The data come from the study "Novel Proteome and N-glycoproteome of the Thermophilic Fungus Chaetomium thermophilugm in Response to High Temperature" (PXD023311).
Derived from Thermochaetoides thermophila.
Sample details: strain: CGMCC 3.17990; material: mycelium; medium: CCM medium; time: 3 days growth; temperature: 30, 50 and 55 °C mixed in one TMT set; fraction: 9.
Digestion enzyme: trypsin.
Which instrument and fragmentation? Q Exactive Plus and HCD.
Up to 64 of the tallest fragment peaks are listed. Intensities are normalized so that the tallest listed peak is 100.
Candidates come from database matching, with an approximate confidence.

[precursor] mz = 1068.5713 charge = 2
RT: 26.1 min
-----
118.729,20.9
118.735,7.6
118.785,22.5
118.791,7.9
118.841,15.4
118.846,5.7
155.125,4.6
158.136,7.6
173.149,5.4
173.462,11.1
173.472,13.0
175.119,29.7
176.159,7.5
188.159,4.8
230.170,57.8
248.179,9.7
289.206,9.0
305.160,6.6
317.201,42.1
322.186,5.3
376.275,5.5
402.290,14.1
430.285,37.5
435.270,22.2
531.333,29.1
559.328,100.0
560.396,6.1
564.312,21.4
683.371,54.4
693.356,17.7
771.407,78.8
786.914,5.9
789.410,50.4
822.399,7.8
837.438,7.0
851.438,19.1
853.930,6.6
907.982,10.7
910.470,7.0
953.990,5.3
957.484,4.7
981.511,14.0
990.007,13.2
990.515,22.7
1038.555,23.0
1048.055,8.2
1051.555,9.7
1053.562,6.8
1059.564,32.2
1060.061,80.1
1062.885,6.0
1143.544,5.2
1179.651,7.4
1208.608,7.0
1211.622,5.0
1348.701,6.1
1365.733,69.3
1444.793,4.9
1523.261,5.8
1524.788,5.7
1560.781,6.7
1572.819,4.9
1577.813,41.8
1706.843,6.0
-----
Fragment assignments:
y1 +R 175.119
y2 +F 322.186
y3 +I 435.270
y4 +E 564.312
y5 +E 693.356
y6 +E 822.399
y7 +K[+229.1629] 1179.651
y8 +W 1365.733
y8(2+) 683.371
y10 +PD 1577.813
y10(2+) 789.410
y11 +E 1706.843
y11(2+) 853.930
y12(2+) +L 910.470
b1 +[+229.1629]-S 317.201
b2 +L 430.285
b3 +E 559.328
b5 +PD 771.407
b6 +W 957.484
b9 +K[+229.1629]EE 1572.819
b9(2+) 786.914
b10(2+) +E 851.438
b11(2+) +I 907.982
b12(2+) +F 981.511
y2-NH3 305.160
y8-NH3 1348.701
y10-NH3 1560.781
a1 289.206
a2 402.290
a3 531.333
p-H2O(2+) 1059.564
p-NH3(2+) 1060.061
cleaved tag 230.170
Interpretation: [+229.1629]-SLEPDWK[+229.1629]EEEIFR
Assignment confidence: 0.99
Next best: none
Modified residues: a TMT 6/10/11-plex tag on the N-terminus and a TMT 6/10/11-plex tag on K7; Chemical formula: C92[13C]8H152N20[15N]2O29; Precursor error: -1.1 ppm; Intensity explained: 76%; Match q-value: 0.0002; Protein's organism: Chaetomium thermophilum